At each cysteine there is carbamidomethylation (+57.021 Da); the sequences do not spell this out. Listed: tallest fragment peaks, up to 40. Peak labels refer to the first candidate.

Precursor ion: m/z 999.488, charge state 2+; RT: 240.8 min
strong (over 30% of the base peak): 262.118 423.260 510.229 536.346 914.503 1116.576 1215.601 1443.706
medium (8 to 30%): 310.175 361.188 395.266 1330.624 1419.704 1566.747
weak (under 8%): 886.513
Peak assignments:
1116.576 y9
1566.747 y13
262.118 b2
361.188 b3
Proposed peptide: FNVAFSTDPAMWELLEK
Estimated confidence: 90%
PTMs: none | Elemental formula: C93H136N20O27S | Bonds covered: 4 of 16 | Protein: Transcriptional regulator, GntR family (PP_2542, Q88JV5) | Location: 447-463 | Species: Pseudomonas putida | Measured neutral mass: 1996.961 Da | Stretches of unproven order: F1-N2, F5-D8, P9-K17

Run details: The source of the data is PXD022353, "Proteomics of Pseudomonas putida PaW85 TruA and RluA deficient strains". This sample is of Pseudomonas putida KT2440 origin. Recorded for this sample: strain: PaW85 (KT2440 isogenic); material: whole cells; genotype: truA deletion; medium: M9 glucose + casamino acids; time: mid-log phase. Proteins were digested with trypsin. Instrument: LTQ Orbitrap XL.